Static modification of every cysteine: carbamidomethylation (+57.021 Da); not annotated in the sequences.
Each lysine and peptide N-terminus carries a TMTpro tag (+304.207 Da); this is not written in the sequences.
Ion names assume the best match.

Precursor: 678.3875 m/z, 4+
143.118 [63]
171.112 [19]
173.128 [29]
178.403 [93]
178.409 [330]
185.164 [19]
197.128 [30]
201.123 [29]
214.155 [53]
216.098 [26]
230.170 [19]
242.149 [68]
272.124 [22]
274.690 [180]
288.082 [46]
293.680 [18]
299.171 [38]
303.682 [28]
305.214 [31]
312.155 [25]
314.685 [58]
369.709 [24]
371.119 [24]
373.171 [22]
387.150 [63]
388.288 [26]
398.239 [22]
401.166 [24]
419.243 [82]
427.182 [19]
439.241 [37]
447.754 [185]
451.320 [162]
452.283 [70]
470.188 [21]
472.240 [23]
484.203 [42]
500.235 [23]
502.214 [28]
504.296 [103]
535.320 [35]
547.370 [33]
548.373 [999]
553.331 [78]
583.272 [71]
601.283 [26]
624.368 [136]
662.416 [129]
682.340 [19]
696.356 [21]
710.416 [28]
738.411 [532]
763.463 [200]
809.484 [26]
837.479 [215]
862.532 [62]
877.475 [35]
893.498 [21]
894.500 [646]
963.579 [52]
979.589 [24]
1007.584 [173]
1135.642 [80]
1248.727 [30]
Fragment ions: 451.32 (y1) | 548.37 (y2) | 274.69 (y2^2) | 662.42 (y3) | 763.46 (y4) | 862.53 (y5) | 963.58 (y6) | 452.28 (b1) | 553.33 (b2) | 624.37 (b3) | 738.41 (b4) | 837.48 (b5) | 894.50 (b6) | 1007.58 (b7) | 1135.64 (b8) | 1248.73 (b9) | 535.32 (b2-H2O) | 877.48 (b6-NH3) | 710.42 (a4) | 809.48 (a5) | 979.59 (a7) | 143.12 (internal-GI-CO) | 171.11 (internal-GI) | 173.13 (internal-TV-CO) | 201.12 (internal-TV) | 214.16 (internal-IQ-CO) | 216.10 (internal-TN) | 242.15 (internal-IQ) | 272.12 (internal-VGD) | 288.08 (internal-GDD) | 299.17 (internal-GIQ) | 387.15 (internal-VGDD) | 398.24 (internal-VGIQ) | 401.17 (internal-GDDL) | 305.21 (intact tag)
Candidate peptides:
* FTANVGIQIVGDDLTVTNPK: secure
Modifications: only the fixed ones
Monoisotopic mass: 2709.5198 Da
Precursor error: +0.4 ppm
Bonds covered: 15 of 19
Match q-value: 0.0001
Protein match: Gamma-enolase (ENO2, P09104)
Location: 307-326
Protein's organism: Homo sapiens
Measured neutral mass: 2709.521 Da
Order not fixed by the main ion series: V10-L14

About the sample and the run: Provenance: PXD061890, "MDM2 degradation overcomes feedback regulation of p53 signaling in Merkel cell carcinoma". The sample is from Homo sapiens. enzyme=trypsin. The fragmentation method was HCD, and the measurements were made on Orbitrap Fusion Lumos.